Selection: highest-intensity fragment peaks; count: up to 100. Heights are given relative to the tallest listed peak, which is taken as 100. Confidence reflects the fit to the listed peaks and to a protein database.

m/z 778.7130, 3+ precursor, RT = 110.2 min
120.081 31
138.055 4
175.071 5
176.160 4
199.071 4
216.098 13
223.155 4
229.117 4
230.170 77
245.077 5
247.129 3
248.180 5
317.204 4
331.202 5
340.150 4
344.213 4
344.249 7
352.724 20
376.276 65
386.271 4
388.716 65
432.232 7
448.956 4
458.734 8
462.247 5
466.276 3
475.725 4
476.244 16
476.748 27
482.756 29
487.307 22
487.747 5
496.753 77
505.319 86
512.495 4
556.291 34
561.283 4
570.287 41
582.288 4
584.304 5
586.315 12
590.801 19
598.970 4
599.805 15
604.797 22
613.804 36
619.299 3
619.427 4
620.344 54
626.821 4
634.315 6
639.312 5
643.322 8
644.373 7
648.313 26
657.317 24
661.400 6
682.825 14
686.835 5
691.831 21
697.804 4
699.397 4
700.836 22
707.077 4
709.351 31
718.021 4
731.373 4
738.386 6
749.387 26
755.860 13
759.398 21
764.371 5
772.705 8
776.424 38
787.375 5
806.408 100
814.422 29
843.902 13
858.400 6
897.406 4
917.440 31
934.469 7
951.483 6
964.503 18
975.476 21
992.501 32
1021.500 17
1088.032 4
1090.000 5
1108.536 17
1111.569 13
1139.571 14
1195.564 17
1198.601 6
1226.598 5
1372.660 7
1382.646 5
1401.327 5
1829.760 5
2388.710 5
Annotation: {"120.081": "F immonium", "175.071": "internal-SS", "216.098": "internal-SQ", "230.170": "intact tag", "245.077": "internal-ED", "331.202": "b3(2+)", "376.276": "y1", "386.271": "b1", "388.716": "b4(2+)", "432.232": "b5(2+)", "458.734": "y6-18(2+)", "487.307": "y2-18", "487.747": "b6-18(2+)", "496.753": "b6(2+)", "505.319": "y2", "561.283": "b7-18(2+)", "570.287": "b7(2+)", "604.797": "b8-18(2+)", "613.804": "b8(2+)", "620.344": "y3", "644.373": "b3-17", "648.313": "b9-18(2+)", "657.317": "b9(2+)", "661.400": "b3", "691.831": "b10-18(2+)", "700.836": "b10(2+)", "731.373": "y4-18", "749.387": "y4", "755.860": "b11-18(2+)", "759.398": "b4-17", "772.705": "precursor-18(3+)", "776.424": "b4", "806.408": "y5", "917.440": "y6-17", "934.469": "y6", "964.503": "a6", "975.476": "b6-17", "992.501": "b6", "1021.500": "y7", "1108.536": "y8", "1111.569": "a7", "1139.571": "b7", "1195.564": "y9", "1198.601": "a8", "1226.598": "b8", "1382.646": "b10-18"}
Sequence: [+229.1629]-RFQDSEFSSSQGEDEK[+229.1629]
Estimated probability: 99%
Not ruled out: none found
Molecular formula: C93[13C]8H154N24[15N]2O37; Intensity explained: 72%; Bond coverage: 14 of 15; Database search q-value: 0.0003; Protein: Soluble lamin-associated protein of 75 kDa (FAM169A, Q9Y6X4); Taxon: Homo sapiens; Neutral mass: 2333.117 Da

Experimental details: The sample under study is from Homo sapiens. Sample conditions: material: lung tissue; clinical group: never-smoker lung adenocarcinoma without EGFR or ALK alteration; extract: tryptic peptides, high-pH reversed-phase fraction, global proteome; fraction: 18. The digesting enzyme was trypsin. Spectra from Q Exactive, fragmentation method HCD.